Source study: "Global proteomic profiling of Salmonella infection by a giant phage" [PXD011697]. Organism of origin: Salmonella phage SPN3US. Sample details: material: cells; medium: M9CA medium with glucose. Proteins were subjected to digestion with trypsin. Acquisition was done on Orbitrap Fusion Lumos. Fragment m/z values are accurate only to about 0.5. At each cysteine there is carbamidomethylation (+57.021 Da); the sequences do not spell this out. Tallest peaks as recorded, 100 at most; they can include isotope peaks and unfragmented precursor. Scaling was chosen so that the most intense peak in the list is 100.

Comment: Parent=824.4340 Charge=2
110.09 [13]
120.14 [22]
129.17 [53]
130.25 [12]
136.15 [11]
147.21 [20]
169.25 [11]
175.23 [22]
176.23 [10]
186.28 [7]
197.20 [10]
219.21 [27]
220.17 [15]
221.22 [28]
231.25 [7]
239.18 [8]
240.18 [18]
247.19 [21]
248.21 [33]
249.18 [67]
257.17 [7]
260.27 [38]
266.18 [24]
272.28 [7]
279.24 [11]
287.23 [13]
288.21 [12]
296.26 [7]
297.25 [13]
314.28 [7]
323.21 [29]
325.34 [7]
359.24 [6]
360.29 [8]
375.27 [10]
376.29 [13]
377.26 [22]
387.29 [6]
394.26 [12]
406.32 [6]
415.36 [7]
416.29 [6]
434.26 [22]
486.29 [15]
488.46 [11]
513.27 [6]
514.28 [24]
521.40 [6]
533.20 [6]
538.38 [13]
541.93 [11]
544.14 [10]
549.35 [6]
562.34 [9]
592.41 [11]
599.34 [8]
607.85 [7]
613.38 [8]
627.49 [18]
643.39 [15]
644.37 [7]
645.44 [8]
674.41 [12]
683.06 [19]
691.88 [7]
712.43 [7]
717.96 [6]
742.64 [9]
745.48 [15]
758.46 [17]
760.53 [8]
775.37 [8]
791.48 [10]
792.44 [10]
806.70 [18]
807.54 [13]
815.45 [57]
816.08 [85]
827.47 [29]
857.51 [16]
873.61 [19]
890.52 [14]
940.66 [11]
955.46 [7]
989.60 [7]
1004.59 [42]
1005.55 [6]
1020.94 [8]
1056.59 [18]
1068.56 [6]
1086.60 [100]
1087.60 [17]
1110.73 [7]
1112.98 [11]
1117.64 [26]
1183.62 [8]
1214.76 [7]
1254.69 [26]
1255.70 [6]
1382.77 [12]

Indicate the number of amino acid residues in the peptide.
Residue count: 13.

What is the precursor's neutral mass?
1646.853 Da, which is the difference m/z − 1.00728 multiplied by 2.

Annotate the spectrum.
175.23 y(1) +R
387.29 y(3) +IV
488.46 y(4) +T
674.41 y(5) +W
745.48 y(6) +A
873.61 y(7) +Q
1004.59 y(8) +M
1117.64 y(9) +L
1254.69 y(10) +H
1382.77 y(11) +Q
691.88 y(11)^2+
760.53 y(12)^2+ +H
266.18 b(2) +QH
394.26 b(3) +Q
644.37 b(5) +HL
775.37 b(6) +M
257.17 y(2)-17
248.21 b(2)-18
249.18 b(2)-17
376.29 b(3)-18
377.26 b(3)-17
513.27 b(4)-18
514.28 b(4)-17
758.46 b(6)-17
815.45 precursor-18^2+
110.09 Imm-H
1005.55 y(8) 13C
1255.70 y(10) 13C

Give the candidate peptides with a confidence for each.
QHQHLMQAWTIVR (high)

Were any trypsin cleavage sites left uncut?
No site was missed.